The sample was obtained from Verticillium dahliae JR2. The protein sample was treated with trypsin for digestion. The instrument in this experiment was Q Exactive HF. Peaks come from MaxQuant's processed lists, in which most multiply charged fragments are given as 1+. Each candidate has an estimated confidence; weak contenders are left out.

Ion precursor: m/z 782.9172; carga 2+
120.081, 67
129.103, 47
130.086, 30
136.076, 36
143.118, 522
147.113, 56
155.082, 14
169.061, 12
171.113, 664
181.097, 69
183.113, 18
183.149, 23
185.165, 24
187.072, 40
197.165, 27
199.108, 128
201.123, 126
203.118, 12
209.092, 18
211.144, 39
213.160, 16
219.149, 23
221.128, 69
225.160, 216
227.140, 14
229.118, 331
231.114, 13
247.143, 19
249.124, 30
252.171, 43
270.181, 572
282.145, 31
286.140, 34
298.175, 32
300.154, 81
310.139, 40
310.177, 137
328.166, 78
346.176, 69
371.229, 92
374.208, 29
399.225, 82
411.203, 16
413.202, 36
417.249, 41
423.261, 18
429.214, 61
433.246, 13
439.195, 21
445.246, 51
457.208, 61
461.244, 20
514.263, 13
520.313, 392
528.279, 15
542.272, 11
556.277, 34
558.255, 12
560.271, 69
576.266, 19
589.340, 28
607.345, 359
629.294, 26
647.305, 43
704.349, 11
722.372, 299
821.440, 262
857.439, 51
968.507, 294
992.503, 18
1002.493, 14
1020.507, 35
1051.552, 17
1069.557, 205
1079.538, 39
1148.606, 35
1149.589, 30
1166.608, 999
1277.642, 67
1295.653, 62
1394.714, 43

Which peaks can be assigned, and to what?
- 120.081: imm F
- 129.103: y1-H2O
- 130.086: y1-NH3
- 136.076: imm Y
- 143.118: a2
- 147.113: y1
- 171.113: b2
- 181.097: PT-H2O internal
- 183.149: PL-CO internal
- 185.165: IV-CO internal
- 199.108: PT internal
- 201.123: VE-CO internal
- 211.144: PL internal
- 213.160: IV internal
- 219.149: FV-CO internal
- 221.128: TF-CO internal
- 229.118: VE internal
- 231.114: TF-H2O internal
- 247.143: FV internal
- 249.124: TF internal
- 252.171: b3-H2O
- 270.181: b3
- 298.175: SPL internal
- 310.177: y2
- 328.166: PTF-H2O internal
- 346.176: PTF internal
- 371.229: a4
- 374.208: PLY internal
- 399.225: b4
- 413.202: DSPL internal
- 423.261: y3
- 445.246: PTFV internal
- 520.313: y4
- 560.271: PTFVD internal
- 589.340: y5-H2O
- 607.345: y5
- 647.305: PTFVDS internal
- 722.372: y6
- 821.440: y7
- 968.507: y8
- 1051.552: y9-H2O
- 1069.557: y9
- 1148.606: y10-H2O
- 1149.589: y10-NH3
- 1166.608: y10
- 1277.642: y11-H2O
- 1295.653: y11
- 1394.714: y12

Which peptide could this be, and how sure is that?
GIVEPTFVDSPLYK
Chance of being right: 99%

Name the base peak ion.
mz=1166.608; ion=y10; description=the last 10 residues (PTFVDSPLYK), charge 1+

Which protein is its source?
Malate dehydrogenase (BJF96_g5591, A0A2J8CJ05), residues 263 to 276.

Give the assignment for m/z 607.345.
m/z 607.345: y5, the last 5 residues (SPLYK), charge 1+.